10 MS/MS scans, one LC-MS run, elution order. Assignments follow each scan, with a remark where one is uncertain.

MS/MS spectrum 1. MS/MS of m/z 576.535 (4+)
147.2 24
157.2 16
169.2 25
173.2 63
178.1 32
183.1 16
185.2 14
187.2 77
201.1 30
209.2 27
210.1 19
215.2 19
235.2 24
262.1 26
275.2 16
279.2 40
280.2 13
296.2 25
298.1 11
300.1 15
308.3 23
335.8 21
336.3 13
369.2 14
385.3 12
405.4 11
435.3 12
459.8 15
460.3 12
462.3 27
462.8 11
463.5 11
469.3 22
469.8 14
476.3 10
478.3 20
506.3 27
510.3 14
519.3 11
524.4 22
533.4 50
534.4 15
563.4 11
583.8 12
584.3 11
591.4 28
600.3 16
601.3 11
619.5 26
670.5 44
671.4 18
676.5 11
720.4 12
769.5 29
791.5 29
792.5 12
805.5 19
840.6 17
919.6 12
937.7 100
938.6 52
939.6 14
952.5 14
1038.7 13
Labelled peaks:
m/z 147.2: y(1)+ +K
m/z 262.1: y(2)+ +D
m/z 462.3: y(4)+ +SL
m/z 533.4: y(5)+ +A
m/z 670.5: y(6)+ +H
m/z 335.8: y(6)++
m/z 769.5: y(7)+ +V
m/z 840.6: y(8)+ +A
m/z 937.7: y(9)+ +P
m/z 469.3: y(9)++
m/z 1038.7: y(10)+ +T
m/z 201.1: b(2)+ +VT
m/z 385.3: b(4)+ +LA
m/z 296.2: b(3)-H2O+
m/z 173.2: a(2)+
m/z 534.4: y(5)+ iso1
m/z 671.4: y(6)+ iso1
m/z 938.6: y(9)+ iso1
Candidate sequences:
1. VTLAC[+57.0215]HHPSDFTPAVHASLDK - confident
Calculated monoisotopic mass: 2302.1165 Da
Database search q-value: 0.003
Cleavage: one end was not made by the enzyme

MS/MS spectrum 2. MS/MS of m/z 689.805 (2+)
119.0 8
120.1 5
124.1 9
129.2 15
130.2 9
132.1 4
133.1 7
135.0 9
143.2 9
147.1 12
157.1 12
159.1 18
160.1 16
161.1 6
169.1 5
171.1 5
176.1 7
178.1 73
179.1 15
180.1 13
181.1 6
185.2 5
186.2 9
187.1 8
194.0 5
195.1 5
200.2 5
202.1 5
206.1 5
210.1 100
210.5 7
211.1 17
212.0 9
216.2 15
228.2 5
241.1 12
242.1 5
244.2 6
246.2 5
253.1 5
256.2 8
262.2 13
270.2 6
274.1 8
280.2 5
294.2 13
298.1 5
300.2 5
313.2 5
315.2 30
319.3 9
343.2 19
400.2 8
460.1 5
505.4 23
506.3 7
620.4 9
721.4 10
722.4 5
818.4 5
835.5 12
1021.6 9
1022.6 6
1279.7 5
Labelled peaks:
m/z 147.1: y(1)+ +K
m/z 262.2: y(2)+ +D
m/z 319.3: y(3)+ +G
m/z 505.4: y(4)+ +W
m/z 620.4: y(5)+ +D
m/z 721.4: y(6)+ +T
m/z 835.5: y(7)+ +N
m/z 1021.6: y(8)+ +W
m/z 1279.7: y(11)+ +GNS
m/z 157.1: b(2)+ +VG
m/z 244.2: y(2)-H2O+
m/z 818.4: y(7)-NH3+
m/z 253.1: b(3)-H2O+
m/z 129.2: a(2)+ or y(1)-H2O+
m/z 159.1: imm. W
m/z 506.3: y(4)+ iso1
m/z 722.4: y(6)+ iso1
m/z 1022.6: y(8)+ iso1
Candidate sequences:
1. VGNSWNTDWGDK - confident
Calculated monoisotopic mass: 1377.5949 Da
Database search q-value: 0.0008
Cleavage: one end was not made by the enzyme

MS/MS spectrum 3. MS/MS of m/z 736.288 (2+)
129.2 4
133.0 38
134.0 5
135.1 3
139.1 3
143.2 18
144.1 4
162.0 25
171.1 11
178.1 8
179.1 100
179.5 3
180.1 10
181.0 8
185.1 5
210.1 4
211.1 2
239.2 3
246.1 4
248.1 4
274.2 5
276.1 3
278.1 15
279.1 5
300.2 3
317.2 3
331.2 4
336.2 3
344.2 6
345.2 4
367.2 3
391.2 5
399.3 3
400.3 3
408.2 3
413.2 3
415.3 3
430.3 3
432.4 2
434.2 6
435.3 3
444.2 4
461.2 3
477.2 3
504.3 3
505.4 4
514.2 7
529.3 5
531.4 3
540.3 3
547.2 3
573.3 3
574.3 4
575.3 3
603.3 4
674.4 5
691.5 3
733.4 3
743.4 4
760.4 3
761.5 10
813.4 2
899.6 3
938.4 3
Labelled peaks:
m/z 179.1: y(1)+ +C[+57.0215]
m/z 278.1: y(2)+ +V
m/z 391.2: y(3)+ +L
m/z 171.1: b(2)+ +AV
m/z 399.3: b(4)+ +LD
m/z 514.2: b(5)+ +D
m/z 674.4: b(6)+ +C[+57.0215]
m/z 761.5: b(7)+ +S
m/z 162.0: y(1)-NH3+
m/z 743.4: b(7)-H2O+
m/z 143.2: a(2)+
Candidate sequences:
1. AVLDDC[+57.0215]SC[+57.0215]C[+57.0215]LVC[+57.0215] - confident
Calculated monoisotopic mass: 1470.5611 Da
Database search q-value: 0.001
Cleavage: one end was not made by the enzyme

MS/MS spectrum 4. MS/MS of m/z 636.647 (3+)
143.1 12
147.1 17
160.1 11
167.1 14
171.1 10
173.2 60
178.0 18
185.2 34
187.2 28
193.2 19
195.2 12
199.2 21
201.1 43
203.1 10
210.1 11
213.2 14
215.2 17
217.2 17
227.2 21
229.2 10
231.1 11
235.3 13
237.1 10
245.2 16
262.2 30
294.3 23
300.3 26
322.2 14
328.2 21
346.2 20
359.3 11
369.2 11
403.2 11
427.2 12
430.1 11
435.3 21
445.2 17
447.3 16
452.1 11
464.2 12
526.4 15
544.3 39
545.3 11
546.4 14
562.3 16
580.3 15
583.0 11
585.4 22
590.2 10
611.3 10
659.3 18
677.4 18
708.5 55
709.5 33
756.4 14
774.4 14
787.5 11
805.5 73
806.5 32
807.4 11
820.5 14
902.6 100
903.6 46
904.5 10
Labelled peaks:
m/z 147.1: y(1)+ +K
m/z 262.2: y(2)+ +D
m/z 464.2: y(4)+ +SD
m/z 611.3: y(5)+ +F
m/z 708.5: y(6)+ +P
m/z 805.5: y(7)+ +P
m/z 902.6: y(8)+ +P
m/z 452.1: y(8)++
m/z 583.0: y(10)++ +YV
m/z 201.1: b(2)+ +SL
m/z 300.3: b(3)+ +V
m/z 245.2: y(2)-NH3+
m/z 359.3: y(3)-H2O+
m/z 447.3: y(4)-NH3+
m/z 173.2: a(2)+
m/z 709.5: y(6)+ iso1
m/z 806.5: y(7)+ iso1
m/z 903.6: y(8)+ iso1
Candidate sequences:
1. SLVVDETYVPPPFSDDK - confident
Calculated monoisotopic mass: 1906.9200 Da
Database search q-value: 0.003
Cleavage: one end was not made by the enzyme

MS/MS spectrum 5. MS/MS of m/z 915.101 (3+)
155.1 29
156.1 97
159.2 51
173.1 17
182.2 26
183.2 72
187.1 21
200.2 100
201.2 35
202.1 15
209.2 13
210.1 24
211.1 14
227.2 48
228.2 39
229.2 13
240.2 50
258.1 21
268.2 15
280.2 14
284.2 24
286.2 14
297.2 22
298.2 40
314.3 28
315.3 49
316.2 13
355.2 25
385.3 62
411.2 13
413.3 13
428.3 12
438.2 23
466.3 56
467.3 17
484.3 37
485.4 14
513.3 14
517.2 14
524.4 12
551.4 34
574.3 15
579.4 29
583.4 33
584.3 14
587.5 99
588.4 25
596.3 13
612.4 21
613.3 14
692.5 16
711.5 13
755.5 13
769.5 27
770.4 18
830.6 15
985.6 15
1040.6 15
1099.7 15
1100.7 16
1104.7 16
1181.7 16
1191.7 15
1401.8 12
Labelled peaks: none made
Candidate sequences: no confident match

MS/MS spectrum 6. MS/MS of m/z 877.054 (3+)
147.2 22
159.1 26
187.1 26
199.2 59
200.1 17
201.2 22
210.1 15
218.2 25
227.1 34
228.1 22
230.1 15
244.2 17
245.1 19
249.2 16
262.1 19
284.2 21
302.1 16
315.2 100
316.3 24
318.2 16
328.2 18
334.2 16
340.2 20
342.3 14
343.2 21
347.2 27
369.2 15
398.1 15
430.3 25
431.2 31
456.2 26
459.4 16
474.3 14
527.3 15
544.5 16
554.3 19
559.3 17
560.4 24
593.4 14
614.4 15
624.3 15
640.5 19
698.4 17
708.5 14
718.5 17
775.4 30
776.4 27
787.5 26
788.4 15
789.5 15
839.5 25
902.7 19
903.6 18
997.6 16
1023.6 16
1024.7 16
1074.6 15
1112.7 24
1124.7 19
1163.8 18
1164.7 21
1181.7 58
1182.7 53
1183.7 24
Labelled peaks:
m/z 147.2: y(1)+ +K
m/z 218.2: y(2)+ +A
m/z 315.2: y(3)+ +P
m/z 430.3: y(4)+ +D
m/z 559.3: y(5)+ +E
m/z 775.4: y(7)+ +DT
m/z 1023.6: y(9)+ +FT
m/z 1124.7: y(10)+ +T
m/z 1181.7: y(11)+ +G
m/z 227.1: b(2)+ +LL
m/z 342.3: b(3)+ +N[+0.9840]
m/z 456.2: b(4)+ +N
m/z 201.2: y(2)-NH3+
m/z 199.2: a(2)+
m/z 614.4: a(5)+
m/z 159.1: imm. W
m/z 1182.7: y(11)+ iso1
Candidate sequences:
1. LLN[+0.9840]NWDVC[+57.0215]ADM[+15.9949]VGTFTDTEDPAK - likely
2. LLNN[+0.9840]WDVC[+57.0215]ADM[+15.9949]VGTFTDTEDPAK - unlikely

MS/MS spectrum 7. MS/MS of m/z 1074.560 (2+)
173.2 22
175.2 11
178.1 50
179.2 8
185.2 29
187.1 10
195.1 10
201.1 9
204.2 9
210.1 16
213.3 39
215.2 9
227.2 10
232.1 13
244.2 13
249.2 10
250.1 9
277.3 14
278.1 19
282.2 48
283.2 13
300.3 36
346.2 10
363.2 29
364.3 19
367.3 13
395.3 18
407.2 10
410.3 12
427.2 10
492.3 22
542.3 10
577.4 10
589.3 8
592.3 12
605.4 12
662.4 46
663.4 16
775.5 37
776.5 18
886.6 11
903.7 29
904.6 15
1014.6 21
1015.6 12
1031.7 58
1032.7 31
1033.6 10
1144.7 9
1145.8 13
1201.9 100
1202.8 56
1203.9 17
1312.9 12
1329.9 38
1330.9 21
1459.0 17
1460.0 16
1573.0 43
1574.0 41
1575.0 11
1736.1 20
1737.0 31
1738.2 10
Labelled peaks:
m/z 175.2: y(1)+ +R
m/z 232.1: y(2)+ +G
m/z 363.2: y(3)+ +M
m/z 492.3: y(4)+ +E
m/z 605.4: y(5)+ +L
m/z 662.4: y(6)+ +G
m/z 775.5: y(7)+ +I
m/z 903.7: y(8)+ +Q
m/z 1031.7: y(9)+ +Q
m/z 1144.7: y(10)+ +I
m/z 1201.9: y(11)+ +G
m/z 1329.9: y(12)+ +Q
m/z 1459.0: y(13)+ +E
m/z 1573.0: y(14)+ +N
m/z 1736.1: y(15)+ +Y
m/z 213.3: b(2)+ +LV
m/z 300.3: b(3)+ +S
m/z 215.2: y(2)-NH3+
m/z 886.6: y(8)-NH3+
m/z 1014.6: y(9)-NH3+
m/z 1312.9: y(12)-NH3+
m/z 195.1: b(2)-H2O+
m/z 282.2: b(3)-H2O+
m/z 395.3: b(4)-H2O+
m/z 185.2: a(2)+
m/z 663.4: y(6)+ iso1
m/z 776.5: y(7)+ iso1
m/z 904.6: y(8)+ iso1
m/z 1015.6: y(9)-NH3+ iso1
m/z 1032.7: y(9)+ iso1
m/z 1202.8: y(11)+ iso1
m/z 1330.9: y(12)+ iso1
m/z 1460.0: y(13)+ iso1
m/z 1574.0: y(14)+ iso1
Candidate sequences:
1. LVSIYNEQGIQQIGLEMGR - confident
Calculated monoisotopic mass: 2147.1045 Da
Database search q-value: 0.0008
Cleavage: one end was not made by the enzyme

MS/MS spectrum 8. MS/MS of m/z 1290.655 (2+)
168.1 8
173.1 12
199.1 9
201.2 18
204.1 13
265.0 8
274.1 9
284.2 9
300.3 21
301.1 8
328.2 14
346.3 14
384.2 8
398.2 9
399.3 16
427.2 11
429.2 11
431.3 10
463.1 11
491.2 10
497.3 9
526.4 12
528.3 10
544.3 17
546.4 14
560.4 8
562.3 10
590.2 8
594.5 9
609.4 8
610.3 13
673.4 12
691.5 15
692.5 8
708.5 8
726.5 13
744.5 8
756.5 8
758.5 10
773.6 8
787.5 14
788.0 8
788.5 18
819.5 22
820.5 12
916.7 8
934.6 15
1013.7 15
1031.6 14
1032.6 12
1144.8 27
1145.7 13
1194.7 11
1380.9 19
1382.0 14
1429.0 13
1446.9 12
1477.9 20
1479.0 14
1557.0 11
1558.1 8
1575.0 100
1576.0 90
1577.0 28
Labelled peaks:
m/z 284.2: y(2)+ +HK
m/z 431.3: y(3)+ +F
m/z 544.3: y(4)+ +I
m/z 691.5: y(5)+ +F
m/z 819.5: y(6)+ +K
m/z 934.6: y(7)+ +D
m/z 1477.9: y(12)+
m/z 1575.0: y(13)+ +P
m/z 788.0: y(13)++
m/z 201.2: b(2)+ +SL
m/z 300.3: b(3)+ +V
m/z 399.3: b(4)+ +V
m/z 744.5: b(7)+ +DET
m/z 526.4: y(4)-H2O+
m/z 673.4: y(5)-H2O+
m/z 916.7: y(7)-H2O+
m/z 1031.6: y(8)-H2O+
m/z 726.5: b(7)-H2O+
m/z 173.1: a(2)+
m/z 692.5: y(5)+ iso1
m/z 820.5: y(6)+ iso1
m/z 1479.0: y(12)+ iso1
m/z 1576.0: y(13)+ iso1
Candidate sequences:
1. SLVVDETYVPPPFSDDKFIFHK - confident
Calculated monoisotopic mass: 2579.2948 Da
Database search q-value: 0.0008
Cleavage: one end was not made by the enzyme

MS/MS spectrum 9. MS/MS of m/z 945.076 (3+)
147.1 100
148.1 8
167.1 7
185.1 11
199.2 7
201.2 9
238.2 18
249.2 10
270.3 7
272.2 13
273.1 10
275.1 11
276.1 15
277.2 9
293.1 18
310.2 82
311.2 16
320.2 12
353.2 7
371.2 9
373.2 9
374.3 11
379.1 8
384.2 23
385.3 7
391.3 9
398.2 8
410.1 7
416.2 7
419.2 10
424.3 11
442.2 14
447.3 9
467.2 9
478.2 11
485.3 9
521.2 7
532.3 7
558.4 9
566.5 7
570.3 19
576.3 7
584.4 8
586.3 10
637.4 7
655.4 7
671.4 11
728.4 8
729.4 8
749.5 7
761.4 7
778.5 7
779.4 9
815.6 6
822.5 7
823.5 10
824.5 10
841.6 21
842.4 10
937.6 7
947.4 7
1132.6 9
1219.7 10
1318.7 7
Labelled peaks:
m/z 147.1: y(1)+ +Q
m/z 310.2: y(2)+ +Y
m/z 371.2: b(4)+
m/z 442.2: b(5)+ +A
m/z 570.3: b(6)+ +Q
m/z 671.4: b(7)+ +T
m/z 728.4: b(8)+ +G
m/z 1219.7: b(12)+
m/z 1318.7: b(13)+ +V
m/z 947.4: b(18)++
m/z 293.1: y(2)-NH3+
m/z 749.5: y(13)-H2O++
m/z 353.2: b(4)-H2O+
m/z 424.3: b(5)-H2O+
m/z 823.5: b(9)-H2O+ or y(7)-H2O+
m/z 824.5: b(9)-NH3+ or y(7)-NH3+
m/z 841.6: y(7)+ or b(9)+
Candidate sequences:
1. ADPSAQTGIC[+57.0215]M[+15.9949]AVEGDNC[+57.0215]VFDGVIYQ - probable
Calculated monoisotopic mass: 2832.2041 Da
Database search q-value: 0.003
Cleavage: one end was not made by the enzyme

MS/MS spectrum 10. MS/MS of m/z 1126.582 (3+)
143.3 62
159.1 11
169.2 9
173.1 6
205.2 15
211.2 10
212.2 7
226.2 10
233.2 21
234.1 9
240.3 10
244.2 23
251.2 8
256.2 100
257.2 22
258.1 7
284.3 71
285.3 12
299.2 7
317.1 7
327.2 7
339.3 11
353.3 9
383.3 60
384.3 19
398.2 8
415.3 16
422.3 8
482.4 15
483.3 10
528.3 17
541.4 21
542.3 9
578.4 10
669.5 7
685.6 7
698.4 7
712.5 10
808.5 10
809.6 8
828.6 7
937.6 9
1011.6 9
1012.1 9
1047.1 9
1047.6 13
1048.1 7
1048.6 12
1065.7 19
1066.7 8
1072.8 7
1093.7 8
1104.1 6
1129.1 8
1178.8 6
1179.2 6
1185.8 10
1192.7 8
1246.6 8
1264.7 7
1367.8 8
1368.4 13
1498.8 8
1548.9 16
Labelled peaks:
m/z 244.2: y(2)+ +PK
m/z 415.3: y(4)+ +GN
m/z 528.3: y(5)+ +L
m/z 712.5: y(7)+ +AI
m/z 1072.8: y(11)+
m/z 1185.8: y(12)+ +L
m/z 284.3: b(2)+ +[+57.0215]-LL
m/z 383.3: b(3)+ +V
m/z 482.4: b(4)+ +V
m/z 937.6: b(14)++
m/z 226.2: y(2)-H2O+
m/z 398.2: y(4)-NH3+
m/z 143.3: a(1)+
m/z 256.2: a(2)+
m/z 159.1: imm. W
m/z 384.3: b(3)+ iso1
Candidate sequences:
1. [+57.0215]-LLVVYPWTQRFFEHFGDLSSADAILGNPK - possible

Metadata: The sample was digested using trypsin. Fragmentation was done with HCD. Expect fragment mass errors of up to 0.5 m/z.